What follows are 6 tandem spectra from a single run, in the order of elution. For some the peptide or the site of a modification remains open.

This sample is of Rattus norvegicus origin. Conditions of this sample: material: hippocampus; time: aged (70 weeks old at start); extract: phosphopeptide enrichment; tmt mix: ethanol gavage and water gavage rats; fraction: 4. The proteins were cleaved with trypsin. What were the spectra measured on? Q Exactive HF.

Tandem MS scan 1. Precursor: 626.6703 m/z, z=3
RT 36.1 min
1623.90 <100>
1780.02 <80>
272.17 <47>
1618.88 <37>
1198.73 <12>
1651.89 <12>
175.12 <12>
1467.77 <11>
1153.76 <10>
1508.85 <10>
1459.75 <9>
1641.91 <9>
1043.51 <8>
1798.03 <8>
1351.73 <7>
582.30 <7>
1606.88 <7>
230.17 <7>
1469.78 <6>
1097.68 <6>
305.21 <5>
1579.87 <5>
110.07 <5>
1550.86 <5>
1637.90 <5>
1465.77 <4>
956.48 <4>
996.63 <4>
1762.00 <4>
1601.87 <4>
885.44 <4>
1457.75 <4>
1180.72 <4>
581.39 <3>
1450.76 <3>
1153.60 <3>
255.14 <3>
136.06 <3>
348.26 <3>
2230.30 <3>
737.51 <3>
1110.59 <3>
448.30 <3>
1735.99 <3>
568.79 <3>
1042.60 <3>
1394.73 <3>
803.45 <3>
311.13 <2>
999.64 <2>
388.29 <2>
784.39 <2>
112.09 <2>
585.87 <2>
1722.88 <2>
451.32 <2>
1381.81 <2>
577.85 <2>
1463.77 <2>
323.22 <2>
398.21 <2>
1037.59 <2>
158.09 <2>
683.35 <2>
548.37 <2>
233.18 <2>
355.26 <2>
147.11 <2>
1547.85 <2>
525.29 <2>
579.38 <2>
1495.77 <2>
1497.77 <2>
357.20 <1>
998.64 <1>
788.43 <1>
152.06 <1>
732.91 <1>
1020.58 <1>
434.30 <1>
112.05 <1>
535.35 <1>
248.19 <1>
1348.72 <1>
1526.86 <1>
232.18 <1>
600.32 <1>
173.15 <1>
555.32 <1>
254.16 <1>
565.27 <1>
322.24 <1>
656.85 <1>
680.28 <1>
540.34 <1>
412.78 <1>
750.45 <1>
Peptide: [TMTpro]-K[TMTpro]SATTTPSGS[Phospho]PR, high
Assignments: 175.12 -> y1; 272.17 -> y2; 680.28 -> y6; 737.51 -> b1; 412.78 -> b2^2; 448.30 -> b3^2; 996.63 -> b4; 1097.68 -> b5; 1198.73 -> b6; 158.09 -> y1-NH3; 254.16 -> y2-H2O; 255.14 -> y2-NH3; 398.21 -> y4-H3PO4; 582.30 -> y6-H3PO4; 683.35 -> y7-H3PO4; 784.39 -> y8-H3PO4; 885.44 -> y9-H3PO4; 956.48 -> y10-H3PO4; 1043.51 -> y11-H3PO4; 540.34 -> b5-H2O^2; 1180.72 -> b6-H2O; 1508.85 -> b10-H3PO4; 803.45 -> b11-H3PO4^2; 112.09 -> imm R-NH3; 305.21 -> whole tag

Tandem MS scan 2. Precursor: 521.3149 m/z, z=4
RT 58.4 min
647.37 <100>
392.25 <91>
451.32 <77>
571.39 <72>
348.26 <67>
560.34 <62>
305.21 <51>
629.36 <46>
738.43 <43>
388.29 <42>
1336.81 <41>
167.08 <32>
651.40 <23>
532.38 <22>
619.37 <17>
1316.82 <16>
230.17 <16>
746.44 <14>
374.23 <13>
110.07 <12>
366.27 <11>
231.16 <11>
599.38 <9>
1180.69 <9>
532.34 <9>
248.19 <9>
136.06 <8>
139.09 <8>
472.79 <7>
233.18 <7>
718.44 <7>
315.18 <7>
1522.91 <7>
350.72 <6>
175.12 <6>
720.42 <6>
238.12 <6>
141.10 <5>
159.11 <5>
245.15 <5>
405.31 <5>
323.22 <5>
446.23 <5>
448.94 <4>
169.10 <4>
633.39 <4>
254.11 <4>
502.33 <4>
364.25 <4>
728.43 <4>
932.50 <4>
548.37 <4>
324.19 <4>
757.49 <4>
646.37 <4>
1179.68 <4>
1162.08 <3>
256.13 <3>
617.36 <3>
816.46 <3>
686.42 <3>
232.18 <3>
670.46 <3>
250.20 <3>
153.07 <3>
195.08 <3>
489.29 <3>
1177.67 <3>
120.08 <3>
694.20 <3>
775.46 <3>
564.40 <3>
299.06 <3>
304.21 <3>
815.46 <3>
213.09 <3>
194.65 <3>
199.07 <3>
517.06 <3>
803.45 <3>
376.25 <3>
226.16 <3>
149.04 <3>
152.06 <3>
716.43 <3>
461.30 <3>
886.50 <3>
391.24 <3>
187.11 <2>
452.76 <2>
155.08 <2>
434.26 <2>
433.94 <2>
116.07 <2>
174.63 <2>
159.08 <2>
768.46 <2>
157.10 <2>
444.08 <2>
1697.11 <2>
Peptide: [TMTpro]-SPASVK[TMTpro]S[Dehydrated]PSEAK[TMTpro], fairly high
Assignments: 451.32 -> y1; 226.16 -> y1^2; 651.40 -> y3; 738.43 -> y4; 452.76 -> y6^2; 1336.81 -> y7; 718.44 -> y8^2; 1522.91 -> y9; 392.25 -> b1; 560.34 -> b3; 647.37 -> b4; 746.44 -> b5; 716.43 -> b9^2; 816.46 -> b11^2; 633.39 -> y3-H2O; 720.42 -> y4-H2O; 629.36 -> b4-H2O; 728.43 -> b5-H2O; 364.25 -> a1; 461.30 -> a2; 532.34 -> a3; 619.37 -> a4; 517.06 -> p-NH3^4; 139.09 -> S[Dehydrated]P-CO internal; 141.10 -> PA-CO internal; 159.08 -> AS internal; 159.11 -> SV-CO internal; 167.08 -> S[Dehydrated]P internal; 169.10 -> PA internal; 187.11 -> SV internal; 238.12 -> PAS-H2O internal; 254.11 -> S[Dehydrated]PS internal; 256.13 -> PAS internal; 502.33 -> K[TMTpro]S[Dehydrated] internal; 532.38 -> VK[TMTpro] internal; 599.38 -> K[TMTpro]S[Dehydrated]P internal; 686.42 -> K[TMTpro]S[Dehydrated]PS internal; 305.21 -> whole tag

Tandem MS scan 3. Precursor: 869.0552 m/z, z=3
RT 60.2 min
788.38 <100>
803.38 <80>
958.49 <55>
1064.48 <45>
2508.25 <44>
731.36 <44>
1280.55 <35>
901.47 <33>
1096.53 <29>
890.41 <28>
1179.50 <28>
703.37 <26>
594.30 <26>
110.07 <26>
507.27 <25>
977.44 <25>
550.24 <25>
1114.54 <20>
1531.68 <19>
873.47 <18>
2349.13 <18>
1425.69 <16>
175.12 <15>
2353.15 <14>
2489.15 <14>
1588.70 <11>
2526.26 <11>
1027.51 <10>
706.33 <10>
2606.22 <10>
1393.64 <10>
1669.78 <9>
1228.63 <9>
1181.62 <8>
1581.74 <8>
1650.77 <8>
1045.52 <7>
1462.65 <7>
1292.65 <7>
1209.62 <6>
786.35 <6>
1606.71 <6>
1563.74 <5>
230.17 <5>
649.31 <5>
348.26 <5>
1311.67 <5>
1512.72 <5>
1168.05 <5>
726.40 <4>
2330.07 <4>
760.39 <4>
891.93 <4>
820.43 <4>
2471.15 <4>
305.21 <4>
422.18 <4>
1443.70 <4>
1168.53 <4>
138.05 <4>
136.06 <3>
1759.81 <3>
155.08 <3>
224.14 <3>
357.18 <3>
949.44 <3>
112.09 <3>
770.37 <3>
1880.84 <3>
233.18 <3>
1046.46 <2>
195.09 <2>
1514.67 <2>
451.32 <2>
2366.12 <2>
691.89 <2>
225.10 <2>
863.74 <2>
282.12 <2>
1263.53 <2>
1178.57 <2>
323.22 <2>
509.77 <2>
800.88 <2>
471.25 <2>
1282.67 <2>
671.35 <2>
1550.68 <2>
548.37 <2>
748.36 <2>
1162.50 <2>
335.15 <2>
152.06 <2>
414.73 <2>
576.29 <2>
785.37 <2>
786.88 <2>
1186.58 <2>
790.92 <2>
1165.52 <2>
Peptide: [TMTpro]-SDSHGLGSS[Phospho]LTDSSSPGVGASC[Carbamidomethyl]R, high
Assignments: 175.12 -> y1; 335.15 -> y2; 422.18 -> y3; 550.24 -> y5; 649.31 -> y6; 706.33 -> y7; 803.38 -> y8; 890.41 -> y9; 977.44 -> y10; 1064.48 -> y11; 1179.50 -> y12; 1280.55 -> y13; 1393.64 -> y14; 507.27 -> b2; 594.30 -> b3; 731.36 -> b4; 788.38 -> b5; 901.47 -> b6; 958.49 -> b7; 1045.52 -> b8; 785.37 -> y8-H2O; 786.35 -> y8-NH3; 1046.46 -> y11-H2O; 1263.53 -> y13-NH3; 1462.65 -> y15-H3PO4; 1606.71 -> y17-H3PO4; 576.29 -> b3-H2O; 357.18 -> b4-H2O^2; 770.37 -> b5-H2O; 1027.51 -> b8-H2O; 1114.54 -> b9-H3PO4; 1443.70 -> b12-H3PO4; 703.37 -> a4; 760.39 -> a5; 873.47 -> a6; 155.08 -> PG internal; 195.09 -> HG internal; 225.10 -> SH internal; 282.12 -> SHG internal; 110.07 -> imm H; 112.09 -> imm R-NH3; 305.21 -> whole tag

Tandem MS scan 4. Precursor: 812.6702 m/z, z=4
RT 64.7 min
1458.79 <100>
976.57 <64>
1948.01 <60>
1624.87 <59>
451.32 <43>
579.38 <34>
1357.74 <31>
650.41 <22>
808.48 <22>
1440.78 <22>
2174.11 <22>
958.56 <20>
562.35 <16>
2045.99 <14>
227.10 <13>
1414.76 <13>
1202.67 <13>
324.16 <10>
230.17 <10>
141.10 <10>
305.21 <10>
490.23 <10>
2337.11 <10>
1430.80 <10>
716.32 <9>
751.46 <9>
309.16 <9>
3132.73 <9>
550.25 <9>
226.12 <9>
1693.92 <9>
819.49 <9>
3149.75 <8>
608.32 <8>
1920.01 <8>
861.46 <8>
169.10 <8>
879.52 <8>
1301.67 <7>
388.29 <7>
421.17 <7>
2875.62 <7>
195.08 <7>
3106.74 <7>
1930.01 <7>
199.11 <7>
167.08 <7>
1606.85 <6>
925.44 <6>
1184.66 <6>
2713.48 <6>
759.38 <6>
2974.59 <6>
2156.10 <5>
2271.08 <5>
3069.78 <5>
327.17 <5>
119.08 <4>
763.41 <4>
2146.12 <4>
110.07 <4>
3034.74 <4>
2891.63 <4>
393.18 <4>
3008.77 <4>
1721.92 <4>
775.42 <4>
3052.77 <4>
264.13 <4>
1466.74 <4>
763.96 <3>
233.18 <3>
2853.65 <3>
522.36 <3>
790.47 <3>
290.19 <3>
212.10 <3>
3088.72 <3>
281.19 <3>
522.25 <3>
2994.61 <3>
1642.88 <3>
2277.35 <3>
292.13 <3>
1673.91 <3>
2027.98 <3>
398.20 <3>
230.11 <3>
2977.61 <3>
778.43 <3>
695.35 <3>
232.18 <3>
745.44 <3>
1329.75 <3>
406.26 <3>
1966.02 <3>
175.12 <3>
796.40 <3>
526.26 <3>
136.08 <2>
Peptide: [TMTpro]-TS[Phospho]N[Deamidated]STEK[TMTpro]TPSPPEPEPAGTAQK[TMTpro], fairly high
Assignments: 451.32 -> y1; 579.38 -> y2; 290.19 -> y2^2; 650.41 -> y3; 751.46 -> y4; 808.48 -> y5; 879.52 -> y6; 976.57 -> y7; 1202.67 -> y9; 763.41 -> y12^2; 406.26 -> b1; 2045.99 -> b13; 562.35 -> y2-NH3; 790.47 -> y5-H2O; 958.56 -> y7-H2O; 1184.66 -> y9-H2O; 1440.78 -> b8-H3PO4; 1624.87 -> b10-H3PO4; 1721.92 -> b11-H3PO4; 861.46 -> b11-H3PO4^2; 1948.01 -> b13-H3PO4; 2027.98 -> b13-H2O; 2174.11 -> b15-H3PO4; 141.10 -> PA-CO internal; 169.10 -> PA internal; 199.11 -> TP internal; 212.10 -> AGT-H2O internal; 226.12 -> PAG internal; 227.10 -> PE internal; 230.11 -> AGT internal; 324.16 -> PPE internal; 327.17 -> PAGT internal; 398.20 -> PAGTA internal; 526.26 -> PAGTAQ internal; 550.25 -> PPEPE internal; 305.21 -> whole tag

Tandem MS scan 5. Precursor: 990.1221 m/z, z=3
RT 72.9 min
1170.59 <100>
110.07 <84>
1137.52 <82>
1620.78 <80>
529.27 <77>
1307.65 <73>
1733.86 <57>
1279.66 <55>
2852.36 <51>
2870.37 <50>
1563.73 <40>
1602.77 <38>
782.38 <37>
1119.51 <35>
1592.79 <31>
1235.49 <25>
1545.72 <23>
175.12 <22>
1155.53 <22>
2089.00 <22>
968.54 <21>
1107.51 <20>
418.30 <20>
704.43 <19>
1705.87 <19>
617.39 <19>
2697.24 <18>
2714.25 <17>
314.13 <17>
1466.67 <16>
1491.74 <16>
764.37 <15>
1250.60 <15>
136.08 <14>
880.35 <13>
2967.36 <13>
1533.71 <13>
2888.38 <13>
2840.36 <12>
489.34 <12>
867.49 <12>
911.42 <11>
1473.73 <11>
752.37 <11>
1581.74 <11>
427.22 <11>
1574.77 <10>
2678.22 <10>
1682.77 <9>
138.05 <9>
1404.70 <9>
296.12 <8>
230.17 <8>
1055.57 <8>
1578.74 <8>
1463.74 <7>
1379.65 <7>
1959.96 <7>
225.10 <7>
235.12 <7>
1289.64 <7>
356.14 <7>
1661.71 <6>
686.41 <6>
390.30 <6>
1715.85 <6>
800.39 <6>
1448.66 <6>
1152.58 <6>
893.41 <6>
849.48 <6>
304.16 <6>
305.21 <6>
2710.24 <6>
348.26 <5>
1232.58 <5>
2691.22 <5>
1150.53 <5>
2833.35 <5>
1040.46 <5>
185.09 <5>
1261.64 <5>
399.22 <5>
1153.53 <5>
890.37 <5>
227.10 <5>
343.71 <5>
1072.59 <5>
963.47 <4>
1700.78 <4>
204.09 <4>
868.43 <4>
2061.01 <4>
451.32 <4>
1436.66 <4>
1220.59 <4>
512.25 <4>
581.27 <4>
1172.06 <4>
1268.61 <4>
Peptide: [TMTpro]-LAQSYTSDHPSELPEEPSS[Phospho]PQER, fairly high; [TMTpro]-LAQSYTSDHPSELPEEPS[Phospho]SPQER, very low
Same sequence; the site is what is uncertain.
Assignments for the first candidate: 175.12 -> y1; 304.16 -> y2; 529.27 -> y4; 880.35 -> y7; 1235.49 -> y10; 1661.71 -> y14; 418.30 -> b1; 489.34 -> b2; 617.39 -> b3; 704.43 -> b4; 867.49 -> b5; 968.54 -> b6; 1055.57 -> b7; 1170.59 -> b8; 1307.65 -> b9; 1404.70 -> b10; 1491.74 -> b11; 1620.78 -> b12; 1733.86 -> b13; 1959.96 -> b15; 2089.00 -> b16; 512.25 -> y4-NH3; 782.38 -> y7-H3PO4; 911.42 -> y8-H3PO4; 1040.46 -> y9-H3PO4; 1137.52 -> y10-H3PO4; 1250.60 -> y11-H3PO4; 1379.65 -> y12-H3PO4; 1466.67 -> y13-H3PO4; 1563.73 -> y14-H3PO4; 1700.78 -> y15-H3PO4; 686.41 -> b4-H2O; 849.48 -> b5-H2O; 1152.58 -> b8-H2O; 1289.64 -> b9-H2O; 1473.73 -> b11-H2O; 1602.77 -> b12-H2O; 1715.85 -> b13-H2O; 390.30 -> a1; 1279.66 -> a9; 1463.74 -> a11; 1592.79 -> a12; 1705.87 -> a13; 2061.01 -> a16; 185.09 -> PS internal; 227.10 -> PE internal; 235.12 -> HP internal; 296.12 -> PSE-H2O internal; 314.13 -> PSE internal; 356.14 -> PEE internal; 427.22 -> PSEL internal; 110.07 -> imm H; 136.08 -> imm Y; 305.21 -> whole tag

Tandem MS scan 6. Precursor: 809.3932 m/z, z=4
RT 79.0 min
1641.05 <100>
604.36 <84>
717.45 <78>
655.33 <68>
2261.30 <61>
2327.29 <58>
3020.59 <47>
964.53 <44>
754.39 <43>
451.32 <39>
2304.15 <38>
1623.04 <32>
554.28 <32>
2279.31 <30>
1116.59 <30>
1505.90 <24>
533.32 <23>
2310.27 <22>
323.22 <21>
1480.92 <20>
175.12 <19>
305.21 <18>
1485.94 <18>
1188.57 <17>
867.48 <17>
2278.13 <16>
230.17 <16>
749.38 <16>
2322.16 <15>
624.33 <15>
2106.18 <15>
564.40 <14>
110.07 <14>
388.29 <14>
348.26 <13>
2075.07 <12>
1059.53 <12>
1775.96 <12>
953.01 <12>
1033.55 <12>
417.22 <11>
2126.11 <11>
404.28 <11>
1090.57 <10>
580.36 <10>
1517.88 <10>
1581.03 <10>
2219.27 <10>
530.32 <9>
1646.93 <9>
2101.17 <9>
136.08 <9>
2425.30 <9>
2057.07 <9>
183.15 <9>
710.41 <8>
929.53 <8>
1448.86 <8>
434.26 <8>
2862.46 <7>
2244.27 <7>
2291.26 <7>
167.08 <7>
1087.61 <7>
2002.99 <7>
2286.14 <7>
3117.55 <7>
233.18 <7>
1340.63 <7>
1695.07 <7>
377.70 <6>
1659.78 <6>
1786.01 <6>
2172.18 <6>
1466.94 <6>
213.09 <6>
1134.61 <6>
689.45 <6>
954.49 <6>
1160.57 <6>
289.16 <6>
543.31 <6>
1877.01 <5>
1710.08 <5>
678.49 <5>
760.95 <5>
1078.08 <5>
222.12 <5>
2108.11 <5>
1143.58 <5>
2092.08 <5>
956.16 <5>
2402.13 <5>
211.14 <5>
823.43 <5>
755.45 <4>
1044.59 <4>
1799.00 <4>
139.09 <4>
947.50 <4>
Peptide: [TMTpro]-VEAIPN[Deamidated]S[Phospho]K[TMTpro]S[Phospho]EEETSPLVTHQNR, low; [TMTpro]-VEAIPNSK[TMTpro]S[Phospho]EEETS[Phospho]PLVTHQNR isolated at M+1, very low; [TMTpro]-VEAIPNS[Phospho]K[TMTpro]SEEETS[Phospho]PLVTHQNR isolated at M+1, very low; [TMTpro]-VEAIPNSK[TMTpro]SEEET[Phospho]S[Phospho]PLVTHQNR isolated at M+1, very low
Assignments for the first candidate: 175.12 -> y1; 289.16 -> y2; 417.22 -> y3; 554.28 -> y4; 655.33 -> y5; 754.39 -> y6; 377.70 -> y6^2; 867.48 -> y7; 964.53 -> y8; 404.28 -> b1; 533.32 -> b2; 604.36 -> b3; 717.45 -> b4; 929.53 -> b6; 947.50 -> y8-NH3; 1033.55 -> y9-H2O; 1134.61 -> y10-H2O; 689.45 -> a4; 110.07 -> imm H; 305.21 -> whole tag